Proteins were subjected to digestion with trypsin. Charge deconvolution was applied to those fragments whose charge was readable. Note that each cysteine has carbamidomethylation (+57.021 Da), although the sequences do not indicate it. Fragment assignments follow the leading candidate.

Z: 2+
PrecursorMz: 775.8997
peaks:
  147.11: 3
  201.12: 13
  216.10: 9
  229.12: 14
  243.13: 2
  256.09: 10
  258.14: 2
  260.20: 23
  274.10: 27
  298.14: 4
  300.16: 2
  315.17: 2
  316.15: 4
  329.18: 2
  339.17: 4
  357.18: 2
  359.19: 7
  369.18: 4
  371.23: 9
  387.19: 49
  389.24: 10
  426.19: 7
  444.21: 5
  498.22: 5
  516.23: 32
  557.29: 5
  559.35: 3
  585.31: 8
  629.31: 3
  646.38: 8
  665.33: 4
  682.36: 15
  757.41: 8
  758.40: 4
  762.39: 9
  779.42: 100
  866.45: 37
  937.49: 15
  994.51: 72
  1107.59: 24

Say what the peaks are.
{"y5": 585.31, "y6": 682.36, "y7": 779.42, "y8": 866.45, "y9": 937.49, "y10": 994.51, "y11": 1107.59, "b2": 229.12, "b3": 316.15, "b4": 444.21, "b5": 557.29, "y6-NH3": 665.33, "y7-NH3": 762.39, "b3-H2O": 298.14, "b4-H2O": 426.19, "a2": 201.12, "int. SQ": 216.10, "int. LSQ": 329.18}

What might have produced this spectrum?
DLSQLGASPPPGQQR
Posterior probability: 0.99
Also possible: none

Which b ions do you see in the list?
b2, b3, b4 and b5.